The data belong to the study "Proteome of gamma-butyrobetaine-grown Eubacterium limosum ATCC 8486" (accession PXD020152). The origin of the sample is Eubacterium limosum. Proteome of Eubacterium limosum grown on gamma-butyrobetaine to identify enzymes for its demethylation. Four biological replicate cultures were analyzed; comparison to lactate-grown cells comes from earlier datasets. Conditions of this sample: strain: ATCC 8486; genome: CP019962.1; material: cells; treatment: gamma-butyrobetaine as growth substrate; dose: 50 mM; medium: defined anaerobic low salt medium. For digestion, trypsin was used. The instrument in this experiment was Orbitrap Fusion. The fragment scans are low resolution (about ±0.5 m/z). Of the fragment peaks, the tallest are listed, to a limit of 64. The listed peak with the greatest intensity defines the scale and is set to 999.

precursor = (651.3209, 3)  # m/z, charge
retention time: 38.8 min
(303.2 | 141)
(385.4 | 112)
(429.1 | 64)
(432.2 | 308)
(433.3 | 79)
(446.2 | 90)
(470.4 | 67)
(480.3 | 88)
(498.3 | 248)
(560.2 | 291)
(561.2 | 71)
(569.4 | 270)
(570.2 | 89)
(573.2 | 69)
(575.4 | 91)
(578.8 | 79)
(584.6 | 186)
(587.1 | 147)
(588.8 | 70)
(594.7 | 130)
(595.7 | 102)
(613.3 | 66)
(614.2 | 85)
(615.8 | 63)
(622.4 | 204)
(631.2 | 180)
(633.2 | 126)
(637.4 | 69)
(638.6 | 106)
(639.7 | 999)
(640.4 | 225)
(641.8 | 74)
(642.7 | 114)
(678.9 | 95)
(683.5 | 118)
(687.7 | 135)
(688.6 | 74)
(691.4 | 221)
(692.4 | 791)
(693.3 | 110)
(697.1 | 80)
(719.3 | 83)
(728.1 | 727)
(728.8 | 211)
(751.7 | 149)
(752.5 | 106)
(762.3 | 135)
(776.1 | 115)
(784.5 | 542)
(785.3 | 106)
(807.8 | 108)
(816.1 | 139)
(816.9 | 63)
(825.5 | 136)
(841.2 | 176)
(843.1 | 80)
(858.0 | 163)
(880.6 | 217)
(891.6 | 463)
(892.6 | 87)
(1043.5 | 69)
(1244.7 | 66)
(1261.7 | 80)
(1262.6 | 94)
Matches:
* GLTLIASEFEEAMQEQR, probability 0.99
Modifications: none | Molecular formula: C83H134N22O30S | Monoisotopic mass: 1950.9357 Da | Mass error: +2.7 ppm | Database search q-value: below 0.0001 | Source protein: Alanine--tRNA ligase (alaS, A0AAC9QT51) | Species: Eubacterium limosum | Precursor neutral mass: 1950.941 Da
Fragment matches: 639.7 -> y10-18^2, 692.4 -> y11^2, 728.1 -> y12^2, 784.5 -> y13^2, 891.6 -> y15^2, 432.2 -> y3, 560.2 -> y4, 569.4 -> b6, 498.3 -> b5, 691.4 -> y5, 880.6 -> b16-18^2, 622.4 -> b12-18^2, 584.6 -> y9^2, 631.2 -> b12^2, 841.2 -> y14^2, 303.2 -> y2, 825.5 -> b15^2, 762.3 -> y6, 575.4 -> y9-18^2, 446.2 -> y7^2, 570.2 -> b6+i, 480.3 -> b5-18, 697.1 -> b13^2, 1261.7 -> b12, 433.3 -> y3+i, 561.2 -> y4+i, 1043.5 -> b10-18, 470.4 -> a5